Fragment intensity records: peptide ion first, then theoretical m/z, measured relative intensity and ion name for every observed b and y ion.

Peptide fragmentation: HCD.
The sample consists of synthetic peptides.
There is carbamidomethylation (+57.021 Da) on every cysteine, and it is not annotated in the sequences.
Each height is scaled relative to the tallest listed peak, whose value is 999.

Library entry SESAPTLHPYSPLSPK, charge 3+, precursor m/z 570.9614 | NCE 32
(147.113;90) y1
(217.082;969) b2
(244.166;609) y2
(304.114;200) b3
(331.198;190) y3
(375.151;20) b4
(444.745;120) y8 2+
(513.274;200) y9 2+
(541.334;160) y5
(569.816;40) y10 2+
(620.340;70) y11 2+
(628.366;100) y6
(668.867;999) y12 2+
(704.385;180) y13 2+
(747.901;669) y14 2+
(791.430;80) y7
(812.422;20) y15 2+
(888.483;989) y8
(1025.542;200) y9
(1138.625;30) y10
(1239.673;30) y11
(1336.726;20) y12

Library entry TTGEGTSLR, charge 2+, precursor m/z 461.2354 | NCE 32
(175.119;130) y1
(203.103;170) b2
(260.124;10) b3
(288.203;30) y2
(375.235;70) y3
(410.712;20) y8 2+
(476.283;60) y4
(533.304;430) y5
(662.347;160) y6
(719.368;999) y7
(820.416;100) y8

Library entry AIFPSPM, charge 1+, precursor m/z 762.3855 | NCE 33
(185.128;110) b2
(247.111;999) y2
(332.197;50) b3
(334.143;120) y3
(431.196;220) y4
(578.264;90) y5

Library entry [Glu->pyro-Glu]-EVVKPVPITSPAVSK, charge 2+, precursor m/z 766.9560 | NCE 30
(147.113;110) y1
(234.145;360) y2
(310.176;20) b3
(333.213;90) y3
(366.226;10) b7 2+
(404.250;20) y4
(422.768;10) b8 2+
(438.271;50) b4
(450.263;100) y9 2+
(501.303;300) y5
(535.324;100) b5
(548.324;10) y11 2+
(588.335;120) y6
(600.853;20) b12 2+
(612.372;220) y12 2+
(634.392;460) b6
(661.906;20) y13 2+
(689.383;150) y7
(802.467;40) y8
(844.529;60) b8
(899.520;939) y9
(998.588;70) y10
(1032.609;70) b10
(1095.641;999) y11
(1200.699;90) b12
(1223.736;30) y12
(1299.767;80) b13
(1386.799;30) b14

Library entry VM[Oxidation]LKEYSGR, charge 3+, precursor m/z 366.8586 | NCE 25
(160.090;20) y3 2+
(175.119;40) y1
(232.140;120) y2
(241.622;20) y4 2+
(247.111;90) b2
(309.170;30) b5 2+
(319.172;400) y3
(360.195;30) b3
(370.190;220) y6 2+
(426.732;280) y7 2+
(482.236;320) y4
(500.250;999) y8 2+
(611.278;470) y5
(617.333;40) b5
(739.373;160) y6
(852.457;20) y7

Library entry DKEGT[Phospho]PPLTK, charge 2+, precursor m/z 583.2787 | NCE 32
(147.113;170) y1
(244.129;190) b2
(248.160;140) y2
(373.172;120) b3
(458.297;80) y4
(525.765;180) y9 2+
(555.350;999) y5
(793.386;140) y7
(922.428;120) y8

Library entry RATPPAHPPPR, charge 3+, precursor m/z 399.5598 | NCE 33
(175.119;100) y1
(185.116;10) y3 2+
(213.627;80) b4 2+
(233.642;270) y4 2+
(262.153;20) b5 2+
(272.172;110) y2
(302.172;50) y5 2+
(329.193;140) b3
(366.201;70) b7 2+
(369.224;370) y3
(426.246;20) b4
(434.743;30) y8 2+
(466.277;999) y4
(523.299;40) b5
(594.336;829) b6
(603.336;50) y5
(674.373;20) y6
(731.395;110) b7
(771.426;20) y7
(868.479;10) y8

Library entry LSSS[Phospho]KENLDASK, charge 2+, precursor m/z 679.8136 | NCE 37
(147.113;689) y1
(201.123;569) b2
(234.145;999) y2
(305.182;869) y3
(420.209;500) y4
(452.740;100) y8 2+
(533.293;210) y5
(623.272;70) y11 2+
(647.336;599) y6
(776.378;699) y7
(826.334;70) b7
(904.473;260) y8

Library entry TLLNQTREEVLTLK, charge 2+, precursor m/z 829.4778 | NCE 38
(147.113;999) y1
(215.139;959) b2
(260.197;470) y2
(328.223;130) b3
(361.245;350) y3
(474.329;130) y4
(543.283;270) b9 2+
(570.325;110) b5
(827.473;100) b7
(956.516;170) b8
(1085.559;859) b9
(1184.627;699) b10
(1297.711;440) b11
(1330.733;120) y11
(1398.759;270) b12
(1443.817;180) y12
(1511.843;70) b13

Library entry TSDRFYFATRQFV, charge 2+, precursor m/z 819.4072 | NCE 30
(118.086;30) y1
(189.087;40) b2
(265.155;160) y2
(460.215;180) b4
(549.314;90) y4
(623.304;400) b10 2+
(650.362;100) y5
(667.854;999) y10 2+
(687.333;140) b11 2+
(721.399;180) y6
(725.367;140) y11 2+
(760.868;180) b12 2+
(868.468;220) y7
(917.415;110) b7
(988.452;110) b8
(1031.531;230) y8
(1089.500;70) b9
(1178.599;270) y9

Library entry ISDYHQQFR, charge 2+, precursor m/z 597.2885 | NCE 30
(175.119;98) y1
(201.123;82) b2
(316.150;164) b3
(322.187;82) y2
(358.185;328) y5 2+
(439.717;393) y6 2+
(450.246;164) y3
(497.230;295) y7 2+
(540.747;999) y8 2+
(578.305;475) y4
(616.273;65) b5
(715.363;393) y5
(744.331;33) b6
(872.390;33) b7
(878.427;147) y6
(993.454;164) y7
(1080.486;197) y8